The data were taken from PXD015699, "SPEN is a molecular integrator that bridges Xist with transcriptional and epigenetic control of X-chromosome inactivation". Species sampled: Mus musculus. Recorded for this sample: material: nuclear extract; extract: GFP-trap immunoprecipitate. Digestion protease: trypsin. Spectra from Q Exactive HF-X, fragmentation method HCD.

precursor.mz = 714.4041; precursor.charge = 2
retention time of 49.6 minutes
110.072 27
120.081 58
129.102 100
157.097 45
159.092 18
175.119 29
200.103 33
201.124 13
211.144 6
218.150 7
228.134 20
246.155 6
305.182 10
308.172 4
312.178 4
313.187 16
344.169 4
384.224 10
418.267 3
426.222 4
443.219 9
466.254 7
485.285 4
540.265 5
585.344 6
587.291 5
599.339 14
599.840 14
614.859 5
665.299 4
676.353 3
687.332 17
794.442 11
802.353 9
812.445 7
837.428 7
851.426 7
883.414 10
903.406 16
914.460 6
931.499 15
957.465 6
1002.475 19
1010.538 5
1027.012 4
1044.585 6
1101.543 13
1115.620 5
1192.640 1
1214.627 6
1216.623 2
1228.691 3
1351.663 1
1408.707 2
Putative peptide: AQLALHSAAFLSAK [confident, 99%]
Mods: none; Molecular formula: C65H106N18O18; Monoisotopic mass: 1426.7932 Da; Precursor error: +0.3 ppm; Bonds covered: 8 of 13; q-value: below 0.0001; Protein: Transcription factor 7-like 1 (Tcf7l1, Q9Z1J1); Species: Mus musculus; Observed mass: 1426.794 Da; Residues the ladder does not order: A1-Q2, S7-F10, A13-K14
Identified fragments: 218.150 y2 | 305.182 y3 | 418.267 y4 | 794.442 y8 | 931.499 y9 | 466.254 y9(2+) | 1044.585 y10 | 1115.620 y11 | 614.859 y12(2+) | 200.103 b2 | 313.187 b3 | 384.224 b4 | 1010.538 b10 | 129.102 y1-H2O | 201.124 y2-NH3 | 1192.640 b12-H2O | 110.072 immonium H | 120.081 immonium F
Probable second peptide in the scan: GVAFNNEGHLVVTDFNNHR, 3+, precursor 714.02. Ions: 157.097 b2 | 175.119 y1 | 228.134 b3 | 312.178 y2 | 426.222 y3 | 540.265 y4 | 687.332 y5 | 903.406 y7 | 1002.475 y8 | 1101.543 y9 | 1214.627 y10 | 1408.707 y12